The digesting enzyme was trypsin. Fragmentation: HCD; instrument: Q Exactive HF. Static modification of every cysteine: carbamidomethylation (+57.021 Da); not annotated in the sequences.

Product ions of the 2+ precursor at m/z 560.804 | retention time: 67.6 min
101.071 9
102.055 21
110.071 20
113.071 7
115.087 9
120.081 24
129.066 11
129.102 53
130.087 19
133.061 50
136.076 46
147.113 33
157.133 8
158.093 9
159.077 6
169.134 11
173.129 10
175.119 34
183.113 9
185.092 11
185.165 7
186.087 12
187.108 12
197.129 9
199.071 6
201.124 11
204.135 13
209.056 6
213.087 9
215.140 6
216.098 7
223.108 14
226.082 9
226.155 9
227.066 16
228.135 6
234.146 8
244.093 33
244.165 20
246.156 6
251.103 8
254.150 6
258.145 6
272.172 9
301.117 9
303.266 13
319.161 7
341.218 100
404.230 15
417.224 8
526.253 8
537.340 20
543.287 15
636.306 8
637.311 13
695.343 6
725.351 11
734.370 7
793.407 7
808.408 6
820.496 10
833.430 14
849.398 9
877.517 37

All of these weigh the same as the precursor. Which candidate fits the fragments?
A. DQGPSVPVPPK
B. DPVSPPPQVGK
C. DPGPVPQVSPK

Option A. How many b and y ions match? 8 for A, 3 for B and 3 for C.

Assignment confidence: very strong
Annotation:
147.11	y1
244.17	y2
341.22	y3
537.34	y5
820.50	y8
877.52	y9
244.09	b2
301.12	b3
129.10	y1-H2O
130.09	y1-NH3
226.16	y2-H2O
226.08	b2-H2O
227.07	b2-NH3
216.10	a2
101.07	imm(Q)